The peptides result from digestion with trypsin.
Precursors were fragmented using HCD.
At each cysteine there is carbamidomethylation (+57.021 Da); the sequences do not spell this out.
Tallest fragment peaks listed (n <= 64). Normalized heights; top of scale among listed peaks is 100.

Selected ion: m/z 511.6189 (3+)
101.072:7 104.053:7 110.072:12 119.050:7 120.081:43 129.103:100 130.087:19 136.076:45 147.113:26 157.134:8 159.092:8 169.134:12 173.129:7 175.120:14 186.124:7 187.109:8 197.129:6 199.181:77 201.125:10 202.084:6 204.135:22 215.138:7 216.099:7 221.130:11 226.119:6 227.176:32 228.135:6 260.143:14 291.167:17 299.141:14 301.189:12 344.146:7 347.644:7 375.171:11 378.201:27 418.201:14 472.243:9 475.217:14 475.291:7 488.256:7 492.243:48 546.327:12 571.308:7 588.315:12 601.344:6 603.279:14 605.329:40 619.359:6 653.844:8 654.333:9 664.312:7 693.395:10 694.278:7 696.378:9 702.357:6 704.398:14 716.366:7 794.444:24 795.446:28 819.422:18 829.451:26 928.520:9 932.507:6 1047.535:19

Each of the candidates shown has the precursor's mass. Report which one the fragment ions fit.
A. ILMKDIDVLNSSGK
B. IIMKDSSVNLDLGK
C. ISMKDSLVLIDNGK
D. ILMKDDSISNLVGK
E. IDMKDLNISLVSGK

A, that is, ILMKDIDVLNSSGK. Series b and y, matched ions: 16 for A, 8 for B, 4 for C, 9 for D and 7 for E.

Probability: 99%
What each peak is: {"104.053": "immonium M", "129.103": "y1-H2O", "130.087": "y1-NH3", "147.113": "y1", "186.124": "y2-H2O", "187.109": "y2-NH3", "199.181": "a2", "202.084": "int. NS", "204.135": "y2", "227.176": "b2", "228.135": "int. LN", "260.143": "int. MK", "291.167": "y3", "344.146": "int. DID", "375.171": "int. MKD", "378.201": "y4", "472.243": "int. KDID", "475.217": "y5-NH3", "488.256": "int. LMKD", "492.243": "y5", "588.315": "y11^2+", "601.344": "b5", "605.329": "y6", "653.844": "y12^2+", "704.398": "y7", "819.422": "y8", "829.451": "b7", "928.520": "b8", "932.507": "y9", "1047.535": "y10"}